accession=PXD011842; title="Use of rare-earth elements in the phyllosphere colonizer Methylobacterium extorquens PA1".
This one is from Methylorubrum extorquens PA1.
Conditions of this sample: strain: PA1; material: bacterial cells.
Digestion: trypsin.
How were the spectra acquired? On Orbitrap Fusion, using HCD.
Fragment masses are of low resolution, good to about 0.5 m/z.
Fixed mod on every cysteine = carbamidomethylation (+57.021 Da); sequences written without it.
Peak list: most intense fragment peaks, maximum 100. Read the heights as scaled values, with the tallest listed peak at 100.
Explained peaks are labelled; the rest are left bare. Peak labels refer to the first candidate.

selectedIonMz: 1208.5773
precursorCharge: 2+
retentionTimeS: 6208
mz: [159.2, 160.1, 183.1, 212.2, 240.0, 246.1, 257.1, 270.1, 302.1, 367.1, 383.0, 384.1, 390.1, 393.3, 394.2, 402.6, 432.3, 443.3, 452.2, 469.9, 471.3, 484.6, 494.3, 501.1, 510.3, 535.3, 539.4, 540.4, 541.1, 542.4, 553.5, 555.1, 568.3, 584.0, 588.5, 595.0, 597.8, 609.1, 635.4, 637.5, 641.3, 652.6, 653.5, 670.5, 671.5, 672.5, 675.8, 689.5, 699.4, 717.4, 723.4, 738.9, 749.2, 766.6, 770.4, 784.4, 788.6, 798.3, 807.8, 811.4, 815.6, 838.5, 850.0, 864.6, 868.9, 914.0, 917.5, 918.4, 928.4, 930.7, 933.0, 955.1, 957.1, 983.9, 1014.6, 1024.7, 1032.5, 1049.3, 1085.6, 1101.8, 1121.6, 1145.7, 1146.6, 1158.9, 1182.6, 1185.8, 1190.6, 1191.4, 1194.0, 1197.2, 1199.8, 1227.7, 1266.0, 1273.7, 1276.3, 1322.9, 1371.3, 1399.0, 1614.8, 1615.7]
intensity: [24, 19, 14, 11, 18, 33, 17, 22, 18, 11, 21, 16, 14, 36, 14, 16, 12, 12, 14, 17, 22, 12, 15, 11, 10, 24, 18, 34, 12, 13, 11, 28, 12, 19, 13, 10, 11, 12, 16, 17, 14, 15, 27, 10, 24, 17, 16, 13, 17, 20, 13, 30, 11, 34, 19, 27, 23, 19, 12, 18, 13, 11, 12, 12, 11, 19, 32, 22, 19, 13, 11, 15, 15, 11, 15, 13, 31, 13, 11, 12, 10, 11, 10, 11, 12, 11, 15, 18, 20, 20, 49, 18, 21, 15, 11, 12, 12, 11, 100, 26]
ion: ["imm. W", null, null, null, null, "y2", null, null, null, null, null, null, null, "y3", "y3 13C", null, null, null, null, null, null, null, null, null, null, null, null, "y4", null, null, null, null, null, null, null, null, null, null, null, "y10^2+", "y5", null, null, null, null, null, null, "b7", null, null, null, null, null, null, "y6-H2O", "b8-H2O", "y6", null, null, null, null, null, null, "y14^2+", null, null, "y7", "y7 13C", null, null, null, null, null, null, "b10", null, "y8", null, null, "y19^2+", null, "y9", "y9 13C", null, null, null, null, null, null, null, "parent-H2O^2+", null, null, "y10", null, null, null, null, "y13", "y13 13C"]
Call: ITWSGGSLPDEQIDEFTFFAR, probability 99%
Modified residues: none; Formula: C111H158N26O35; Calculated monoisotopic mass: 2415.1383 Da; Share of listed intensity explained: 33%; Bond coverage: 13 of 20; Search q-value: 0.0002; Protein's organism: Methylorubrum extorquens; Precursor neutral mass: 2415.140 Da; Residues the ladder does not order: I1-T2, W3-S7, P9-D10, A20-R21